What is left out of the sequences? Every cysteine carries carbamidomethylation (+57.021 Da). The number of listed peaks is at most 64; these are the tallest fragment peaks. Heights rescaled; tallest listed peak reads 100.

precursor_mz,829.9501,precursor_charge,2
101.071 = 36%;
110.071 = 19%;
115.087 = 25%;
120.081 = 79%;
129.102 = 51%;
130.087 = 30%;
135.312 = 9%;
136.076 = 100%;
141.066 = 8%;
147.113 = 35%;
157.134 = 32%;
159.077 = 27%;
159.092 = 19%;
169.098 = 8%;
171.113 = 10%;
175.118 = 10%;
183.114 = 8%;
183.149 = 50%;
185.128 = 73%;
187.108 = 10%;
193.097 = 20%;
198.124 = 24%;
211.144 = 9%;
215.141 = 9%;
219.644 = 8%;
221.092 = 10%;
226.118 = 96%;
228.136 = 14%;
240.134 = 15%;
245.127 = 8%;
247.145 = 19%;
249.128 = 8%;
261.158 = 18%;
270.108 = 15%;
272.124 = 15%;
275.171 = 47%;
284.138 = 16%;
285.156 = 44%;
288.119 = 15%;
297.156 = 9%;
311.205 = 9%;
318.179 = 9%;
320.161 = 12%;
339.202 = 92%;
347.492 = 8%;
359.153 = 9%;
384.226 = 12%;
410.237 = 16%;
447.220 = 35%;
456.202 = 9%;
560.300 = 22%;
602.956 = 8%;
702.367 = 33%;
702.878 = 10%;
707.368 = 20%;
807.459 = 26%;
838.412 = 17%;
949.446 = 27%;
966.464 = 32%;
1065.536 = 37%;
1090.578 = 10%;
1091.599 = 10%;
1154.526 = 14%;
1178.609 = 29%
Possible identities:
  LAAPQLVQMFIGDGAK (confident)
Modified residues: none | Precursor error: -0.3 ppm | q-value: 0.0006 | Protein match: 26S proteasome regulatory subunit 6A (DASC09_052740, A0AAV5QTW8) | Order not shown by the fragments: L1-A2, P4-Q5, G12-D13, G14-A15
Identified fragments:
  147.113 y1
  275.171 y3
  447.220 y5
  560.300 y6
  707.368 y7
  838.412 y8
  966.464 y9
  1065.536 y10
  1178.609 y11
  702.367 y13^2+
  185.128 b2
  129.102 y1-H2O
  130.087 y1-NH3
  949.446 y9-NH3
  157.134 a2
  240.134 AAP internal
  297.156 APQ internal
  318.179 FIG internal
  339.202 PQL internal
  410.237 APQL internal
  101.071 immonium Q
  120.081 immonium F

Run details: Organism(s): Saccharomycopsis capsularis. Sample details: strain: Y-17639; genotype: wild type; material: cells; medium: YM agar; time: 24 days; condition: sporulation. The protease here was trypsin. The experiment used Q Exactive as its mass spectrometer. Peaks come from MaxQuant's processed lists, in which most multiply charged fragments are given as 1+.